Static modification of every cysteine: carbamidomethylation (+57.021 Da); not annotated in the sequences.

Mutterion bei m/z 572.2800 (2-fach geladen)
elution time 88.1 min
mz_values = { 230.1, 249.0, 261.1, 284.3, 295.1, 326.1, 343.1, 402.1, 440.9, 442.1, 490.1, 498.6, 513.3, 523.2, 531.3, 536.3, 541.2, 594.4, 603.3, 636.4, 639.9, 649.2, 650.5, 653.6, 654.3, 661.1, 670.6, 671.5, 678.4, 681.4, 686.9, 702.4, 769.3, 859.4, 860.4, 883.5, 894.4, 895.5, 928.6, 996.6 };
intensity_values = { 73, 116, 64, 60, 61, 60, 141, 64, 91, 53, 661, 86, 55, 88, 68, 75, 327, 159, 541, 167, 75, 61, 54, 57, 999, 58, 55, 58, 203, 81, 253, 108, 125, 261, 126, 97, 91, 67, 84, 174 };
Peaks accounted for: y2 +LE 261.1, y4 +DN 490.1, y5 +L 603.3, y6 +V 702.4, y8 +PE 928.6, b5 541.2, b6 +L 654.3, b7 +D 769.3, b8 +N 883.5, b9 +L 996.6, b3-H2O 295.1, b5-H2O 523.2, b6-H2O 636.4, a5 513.3
Top candidate: SQPEVLDNLE
Est. probability: 99%
Competing matches: none
Modifications: none
Formula: C48H78N12O20
Calculated monoisotopic mass: 1142.5455 Da
Cleavages seen: 7 of 9
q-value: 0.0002
From protein: Heat shock protein 104 (hsp104, O94641)
Protein positions: 411-420
Order taken from the database: S1-Q2, P3-E4

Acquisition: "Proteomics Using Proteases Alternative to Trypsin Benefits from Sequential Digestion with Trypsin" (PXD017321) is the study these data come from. Biological source: Schizosaccharomyces pombe OY26. The mass spectrometer used was LTQ Orbitrap Elite, with CID as the fragmentation method. Expect fragment mass errors of up to 0.5 m/z.